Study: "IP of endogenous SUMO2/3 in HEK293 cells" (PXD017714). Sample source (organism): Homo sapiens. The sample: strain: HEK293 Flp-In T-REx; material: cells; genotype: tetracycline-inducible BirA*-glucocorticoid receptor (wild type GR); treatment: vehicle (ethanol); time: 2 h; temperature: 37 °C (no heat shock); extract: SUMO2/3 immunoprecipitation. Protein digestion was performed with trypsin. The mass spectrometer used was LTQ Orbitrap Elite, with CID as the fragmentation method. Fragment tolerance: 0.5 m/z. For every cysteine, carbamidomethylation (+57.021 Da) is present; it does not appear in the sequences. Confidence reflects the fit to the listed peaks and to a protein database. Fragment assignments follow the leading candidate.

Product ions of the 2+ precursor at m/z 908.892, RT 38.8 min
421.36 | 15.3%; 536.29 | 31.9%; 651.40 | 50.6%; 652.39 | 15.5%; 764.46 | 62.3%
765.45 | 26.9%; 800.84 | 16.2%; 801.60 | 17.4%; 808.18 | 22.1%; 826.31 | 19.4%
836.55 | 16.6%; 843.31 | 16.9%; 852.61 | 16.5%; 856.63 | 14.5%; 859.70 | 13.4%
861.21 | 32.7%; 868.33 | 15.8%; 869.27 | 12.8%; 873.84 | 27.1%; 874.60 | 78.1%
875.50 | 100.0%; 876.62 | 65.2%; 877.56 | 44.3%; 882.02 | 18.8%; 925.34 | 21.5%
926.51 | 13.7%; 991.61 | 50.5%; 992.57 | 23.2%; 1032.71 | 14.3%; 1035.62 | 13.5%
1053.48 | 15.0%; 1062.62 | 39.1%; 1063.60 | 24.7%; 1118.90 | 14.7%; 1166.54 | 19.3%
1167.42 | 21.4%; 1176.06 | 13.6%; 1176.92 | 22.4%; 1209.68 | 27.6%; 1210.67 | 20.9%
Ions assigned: 421.36 y3 +VFR; 536.29 y4 +D; 651.40 y5 +D; 764.46 y6 +L; 991.61 y8 +VQ; 1062.62 y9 +A; 1209.68 y10 +M[Oxidation]; 800.84 y13^2+ +M[Oxidation]DE; 826.31 b7; 925.34 b8 +V; 1053.48 b9 +Q; 1166.54 b10 +L; 875.50 y7-NH3; 856.63 y14-H2O^2+; 652.39 y5 iso1; 765.45 y6 iso1; 876.62 y7-NH3 iso1; 926.51 b8 iso1; 992.57 y8 iso1; 1063.60 y9 iso1; 1210.67 y10 iso1
Matches:
  SEM[Oxidation]DEM[Oxidation]AVQLDDVFR, probability 99%
Explained intensity: 61%
Bonds covered: 9 of 14
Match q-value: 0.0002
Source protein: MORC family CW-type zinc finger protein 3 (MORC3, Q14149)
Taxon: Homo sapiens
Observed mass: 1815.769 Da
Order not fixed by the main ion series: S1-E2, M3-E5, V13-R15